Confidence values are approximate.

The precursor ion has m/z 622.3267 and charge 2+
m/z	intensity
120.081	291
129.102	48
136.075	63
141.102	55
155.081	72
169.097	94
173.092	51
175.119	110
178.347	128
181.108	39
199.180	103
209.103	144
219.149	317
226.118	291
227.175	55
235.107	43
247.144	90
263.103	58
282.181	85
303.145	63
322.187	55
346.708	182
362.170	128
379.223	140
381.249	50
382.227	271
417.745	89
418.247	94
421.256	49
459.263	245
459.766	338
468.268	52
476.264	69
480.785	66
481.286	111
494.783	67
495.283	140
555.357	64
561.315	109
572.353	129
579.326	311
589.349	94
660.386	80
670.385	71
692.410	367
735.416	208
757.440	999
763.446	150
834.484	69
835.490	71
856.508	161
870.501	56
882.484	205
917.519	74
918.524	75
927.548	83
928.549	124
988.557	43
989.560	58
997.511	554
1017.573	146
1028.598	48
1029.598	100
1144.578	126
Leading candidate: VFDFYNAVLR [very strong, 99%]
PTMs: none | Intensity explained: 25% | Backbone bonds with an ion: 6 of 9 | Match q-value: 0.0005 | Residues whose order the peaks leave open: N6-L9
Peaks accounted for: imm F at 120.08, imm Y at 136.08, y1 at 175.12, a2 at 219.15, b2 at 247.14, b3 at 362.17, y5 at 572.35, y6 at 735.42, y7 at 882.48, y8 at 997.51, y9 at 1144.58

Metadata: Sample organism: Arabidopsis thaliana. Digestion was done with trypsin. The mass spectrometer used was Orbitrap Fusion Lumos, with HCD as the fragmentation method.